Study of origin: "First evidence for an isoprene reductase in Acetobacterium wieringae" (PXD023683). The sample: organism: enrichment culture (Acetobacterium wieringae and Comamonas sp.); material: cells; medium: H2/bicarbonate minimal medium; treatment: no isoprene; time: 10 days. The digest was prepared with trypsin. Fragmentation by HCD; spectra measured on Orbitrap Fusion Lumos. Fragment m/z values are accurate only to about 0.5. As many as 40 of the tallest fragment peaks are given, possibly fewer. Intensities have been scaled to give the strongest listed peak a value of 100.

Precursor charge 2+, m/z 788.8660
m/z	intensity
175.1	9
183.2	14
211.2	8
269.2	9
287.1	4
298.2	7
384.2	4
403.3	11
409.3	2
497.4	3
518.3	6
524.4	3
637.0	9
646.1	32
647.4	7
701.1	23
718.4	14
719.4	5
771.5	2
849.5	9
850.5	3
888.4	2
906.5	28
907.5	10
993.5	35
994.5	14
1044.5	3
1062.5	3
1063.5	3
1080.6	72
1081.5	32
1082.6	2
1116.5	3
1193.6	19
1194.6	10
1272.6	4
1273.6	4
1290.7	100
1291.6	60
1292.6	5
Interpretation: ASQPLSSGMAEDIDR
Assignment confidence: almost certain, 99%
PTMs: none; Chemical formula: C63H105N19O26S; Theoretical neutral mass: 1575.7199 Da; Intensity explained: 91%; Bond coverage: 11 of 14; Observed mass: 1575.717 Da
Ions assigned: {"y1": 175.1, "b3-H2O": 269.2, "b3": 287.1, "b4": 384.2, "y3": 403.3, "b5": 497.4, "y4": 518.3, "y12-H2O^2": 637.0, "y12^2": 646.1, "y5": 647.4, "y13-H2O^2": 701.1, "y6": 718.4, "y6 M+1": 719.4, "y7": 849.5, "y7 M+1": 850.5, "y8-H2O": 888.4, "y8": 906.5, "y8 M+1": 907.5, "y9": 993.5, "y9 M+1": 994.5, "y10-H2O": 1062.5, "y10": 1080.6, "y10 M+1": 1081.5, "y11": 1193.6, "y11 M+1": 1194.6, "y12-H2O": 1272.6, "y12": 1290.7, "y12 M+1": 1291.6}